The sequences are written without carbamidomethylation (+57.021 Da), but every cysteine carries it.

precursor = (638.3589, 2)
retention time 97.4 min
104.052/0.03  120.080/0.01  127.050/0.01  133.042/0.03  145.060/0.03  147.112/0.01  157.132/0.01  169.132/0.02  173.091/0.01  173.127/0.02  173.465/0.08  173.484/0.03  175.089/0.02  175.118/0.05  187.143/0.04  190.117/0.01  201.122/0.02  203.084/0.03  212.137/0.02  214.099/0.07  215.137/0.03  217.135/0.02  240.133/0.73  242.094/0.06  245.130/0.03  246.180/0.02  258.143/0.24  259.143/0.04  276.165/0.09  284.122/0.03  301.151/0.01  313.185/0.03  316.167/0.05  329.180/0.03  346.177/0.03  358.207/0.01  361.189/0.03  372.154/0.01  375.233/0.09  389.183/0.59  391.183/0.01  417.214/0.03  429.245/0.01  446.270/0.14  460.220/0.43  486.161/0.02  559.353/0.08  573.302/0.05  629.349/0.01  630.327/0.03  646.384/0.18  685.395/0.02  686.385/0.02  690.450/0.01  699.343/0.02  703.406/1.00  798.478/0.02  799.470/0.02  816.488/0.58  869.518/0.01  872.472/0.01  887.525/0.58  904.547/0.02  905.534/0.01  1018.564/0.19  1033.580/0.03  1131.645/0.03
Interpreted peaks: 175.118 [y1] | 276.165 [y2] | 375.233 [y3] | 446.270 [y4] | 559.353 [y5] | 646.384 [y6] | 703.406 [y7] | 816.488 [y8] | 887.525 [y9] | 1018.564 [y10] | 1131.645 [y11] | 145.060 [b1] | 258.143 [b2] | 389.183 [b3] | 460.220 [b4] | 573.302 [b5] | 630.327 [b6] | 358.207 [y3-NH3] | 429.245 [y4-NH3] | 685.395 [y7-H2O] | 686.385 [y7-NH3] | 798.478 [y8-H2O] | 869.518 [y9-H2O] | 240.133 [b2-H2O] | 699.343 [b7-H2O] | 361.189 [a3] | 629.349 [precursor-H2O^2] | 173.127 [int. SI-CO] | 175.089 [int. MA-CO] | 201.122 [int. SI] | 203.084 [int. MA] | 217.135 [int. LM-CO] | 245.130 [int. LM] | 316.167 [int. LMA] | 329.180 [int. ALGS] | 104.052 [imm. M]
Peptide: [+43.0058]-TLMALGSIAVTR
Confidence: 90%
Formula: C54H98N16O17S | Theoretical neutral mass: 1274.7017 Da | Error: +1.2 ppm | Cleavages seen: 11 of 11 | Precursor neutral mass: 1274.703 Da | Order not fixed by the main ion series: none

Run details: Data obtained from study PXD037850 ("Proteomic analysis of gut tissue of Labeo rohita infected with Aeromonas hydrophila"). Organism of origin: Labeo rohita. Peptides were produced with trypsin as the protease. The mass spectrometer used was Orbitrap Fusion, with HCD as the fragmentation method.